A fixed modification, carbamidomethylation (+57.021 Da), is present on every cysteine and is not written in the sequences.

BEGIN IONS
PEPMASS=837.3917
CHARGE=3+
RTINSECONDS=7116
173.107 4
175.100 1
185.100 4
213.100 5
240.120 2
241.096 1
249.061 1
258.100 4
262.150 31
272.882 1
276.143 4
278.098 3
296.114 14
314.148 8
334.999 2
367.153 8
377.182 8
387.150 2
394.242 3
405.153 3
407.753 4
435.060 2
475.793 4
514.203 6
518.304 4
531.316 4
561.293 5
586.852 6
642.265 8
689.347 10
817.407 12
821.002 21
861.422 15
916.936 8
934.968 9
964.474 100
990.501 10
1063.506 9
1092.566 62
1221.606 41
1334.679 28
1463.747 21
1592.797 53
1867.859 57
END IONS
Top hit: DPTAEQFQ[Deamidated]EELEKFQQAIDSR [0.65] or DPTAEQFQEELEKFQQAIDSR isolated at M+1 [0.30]
Protein: Caspase-14 (CASP14, P31944)
Protein positions: 55-75
Fragment matches (best match):
y(2): 262.150
y(3): 377.182
y(5): 561.293
y(6): 689.347
y(7): 817.407
y(8): 964.474
y(9): 1092.566
y(10): 1221.606
y(11): 1334.679
y(12): 1463.747
y(13): 1592.797
y(14)^2+: 861.422
y(15)^2+: 934.968
y(17)^2+: 1063.506
b(5): 514.203
b(6): 642.265
b(4)-H2O: 367.153

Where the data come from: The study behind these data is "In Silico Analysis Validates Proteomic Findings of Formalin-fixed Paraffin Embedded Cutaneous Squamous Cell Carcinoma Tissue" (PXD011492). Species of origin: Homo sapiens. Experimental condition: material: skin tissue, formalin-fixed paraffin-embedded, laser-capture microdissected; clinical group: cutaneous squamous cell carcinoma tumor. Digestion was done with trypsin. Note that the instrument was LTQ Orbitrap.